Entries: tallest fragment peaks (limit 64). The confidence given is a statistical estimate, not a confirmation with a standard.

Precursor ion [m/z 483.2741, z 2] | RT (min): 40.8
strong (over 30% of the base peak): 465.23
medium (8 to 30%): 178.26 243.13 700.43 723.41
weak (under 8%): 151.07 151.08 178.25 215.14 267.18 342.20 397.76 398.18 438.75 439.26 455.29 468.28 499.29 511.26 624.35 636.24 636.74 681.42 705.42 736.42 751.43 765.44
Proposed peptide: LEVILHNGA (high)
Intensity explained: 23% | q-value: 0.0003 | Source protein: von Willebrand factor (VWF, P04275) | Position in protein: 1984-1992 | Neutral mass: 964.534 Da | Order not fixed by the main ion series: L1-E2, N7-G8
Fragment assignments:
  215.14 a2
  243.13 b2
  342.20 b3
  398.18 y4
  438.75 b8^2
  455.29 b4
  511.26 y5
  624.35 y6
  705.42 b6
  723.41 y7

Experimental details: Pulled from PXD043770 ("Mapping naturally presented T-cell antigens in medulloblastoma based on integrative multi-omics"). Species of origin: Homo sapiens. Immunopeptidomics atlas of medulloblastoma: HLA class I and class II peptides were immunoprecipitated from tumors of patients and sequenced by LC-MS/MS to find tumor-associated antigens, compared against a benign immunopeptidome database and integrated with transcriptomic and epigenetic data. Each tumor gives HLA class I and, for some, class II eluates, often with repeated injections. The sample: material: brain tumor tissue; clinical group: medulloblastoma; extract: HLA class I immunoprecipitation (W6/32). The peptides under study were measured in the absence of a protease digestion step. Instrument used: Orbitrap Fusion Lumos. Fragmentation used: CID.